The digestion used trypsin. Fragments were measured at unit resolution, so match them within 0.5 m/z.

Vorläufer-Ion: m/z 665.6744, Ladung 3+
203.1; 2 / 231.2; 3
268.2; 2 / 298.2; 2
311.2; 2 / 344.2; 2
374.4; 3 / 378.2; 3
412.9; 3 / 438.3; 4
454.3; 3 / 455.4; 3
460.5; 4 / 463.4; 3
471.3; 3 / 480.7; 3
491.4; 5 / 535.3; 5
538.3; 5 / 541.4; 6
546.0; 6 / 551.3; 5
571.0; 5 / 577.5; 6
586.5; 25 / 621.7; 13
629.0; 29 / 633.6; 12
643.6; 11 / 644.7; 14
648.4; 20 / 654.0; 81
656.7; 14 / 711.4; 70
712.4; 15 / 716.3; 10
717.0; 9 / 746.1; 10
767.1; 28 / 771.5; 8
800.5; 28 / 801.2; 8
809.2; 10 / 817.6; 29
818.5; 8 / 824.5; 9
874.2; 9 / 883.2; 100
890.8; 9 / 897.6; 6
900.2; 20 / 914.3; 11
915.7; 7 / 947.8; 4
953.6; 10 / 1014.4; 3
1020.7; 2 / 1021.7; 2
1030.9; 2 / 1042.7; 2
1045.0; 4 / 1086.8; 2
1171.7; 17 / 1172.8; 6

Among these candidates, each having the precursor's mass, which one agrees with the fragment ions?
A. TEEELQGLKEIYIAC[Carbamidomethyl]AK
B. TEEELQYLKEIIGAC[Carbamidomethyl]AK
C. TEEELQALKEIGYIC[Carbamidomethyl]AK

TEEELQALKEIGYIC[Carbamidomethyl]AK, option C. Matches among the b and y ions: 9 for A, 7 for B and 19 for C.

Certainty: near certain
Annotation:
- a2, 203.1
- b2, 231.2
- y3, 378.2
- y7^2+, 412.9
- y4, 491.4
- y9^2+, 541.4
- b10^2+, 586.5
- y11^2+, 633.6
- y5, 654.0
- y6, 711.4
- y6 isotope, 712.4
- b14-18^2+, 800.5
- b7 or b14-17^2+, 801.2
- y7, 824.5
- y15-18^2+, 874.2
- y15^2+, 883.2
- b8, 914.3
- y16^2+, 947.8
- y8, 953.6
- b9, 1042.7
- b10, 1171.7
- b10 isotope, 1172.8